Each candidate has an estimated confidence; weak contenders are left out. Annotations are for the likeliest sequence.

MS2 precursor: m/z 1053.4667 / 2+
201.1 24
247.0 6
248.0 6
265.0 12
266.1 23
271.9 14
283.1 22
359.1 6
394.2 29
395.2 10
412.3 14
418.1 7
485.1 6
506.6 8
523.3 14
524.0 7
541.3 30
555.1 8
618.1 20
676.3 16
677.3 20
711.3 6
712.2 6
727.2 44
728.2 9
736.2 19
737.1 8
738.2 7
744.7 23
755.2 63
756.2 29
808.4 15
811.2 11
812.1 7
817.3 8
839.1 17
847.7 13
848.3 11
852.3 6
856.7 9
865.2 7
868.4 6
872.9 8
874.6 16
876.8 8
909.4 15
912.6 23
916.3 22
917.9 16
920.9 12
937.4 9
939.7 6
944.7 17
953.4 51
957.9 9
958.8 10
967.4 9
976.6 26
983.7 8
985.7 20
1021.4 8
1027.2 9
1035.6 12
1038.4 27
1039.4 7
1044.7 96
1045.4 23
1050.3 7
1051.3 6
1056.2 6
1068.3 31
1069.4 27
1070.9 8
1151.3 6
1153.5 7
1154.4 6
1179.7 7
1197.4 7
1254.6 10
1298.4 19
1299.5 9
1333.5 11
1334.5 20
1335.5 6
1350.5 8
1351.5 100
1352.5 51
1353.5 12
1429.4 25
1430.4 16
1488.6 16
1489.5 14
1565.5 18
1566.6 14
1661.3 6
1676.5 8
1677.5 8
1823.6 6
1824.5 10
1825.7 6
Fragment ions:
* 201.1 = b2
* 265.0 = y2-H2O
* 266.1 = y2-NH3
* 271.9 = b3
* 283.1 = y2
* 359.1 = b4
* 394.2 = y3-H2O
* 412.3 = y3
* 418.1 = a5
* 485.1 = b6-H2O
* 523.3 = y4-H2O
* 541.3 = y4
* 618.1 = b7
* 676.3 = y11²⁺
* 677.3 = y5
* 727.2 = a8
* 755.2 = b8
* 756.2 = b8 iso1
* 808.4 = y6
* 852.3 = b9
* 874.6 = y15²⁺
* 917.9 = y16²⁺
* 937.4 = y7
* 953.4 = y17²⁺ or b10
* 1021.4 = y8-NH3
* 1038.4 = y8
* 1039.4 = y8 iso1
* 1044.7 = prec-H2O²⁺
* 1050.3 = b11-H2O
* 1068.3 = b11
* 1151.3 = b12-H2O
* 1153.5 = y9
* 1254.6 = y10
* 1298.4 = b13
* 1299.5 = b13 iso1
* 1333.5 = y11-H2O
* 1351.5 = y11
* 1352.5 = y11 iso1
* 1429.4 = b14
* 1430.4 = b14 iso1
* 1488.6 = y12
* 1489.5 = y12 iso1
* 1565.5 = b15
* 1566.6 = b15 iso1
* 1823.6 = b17
Call: AEASSGDHPTDTEMK[+8.0142]EEQK[+8.0142] (99%)
Calculated monoisotopic mass: 2104.9190 Da | Precursor mass error: -0.1 ppm | Bond coverage: 14 of 18 | Taxon: Homo sapiens | Measured neutral mass: 2104.919 Da

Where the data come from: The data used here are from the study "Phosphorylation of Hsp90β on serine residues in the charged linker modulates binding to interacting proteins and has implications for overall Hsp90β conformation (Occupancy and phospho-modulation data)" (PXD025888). Organism(s): Homo sapiens. Run on Orbitrap Fusion. Fragment tolerance: 0.5 m/z.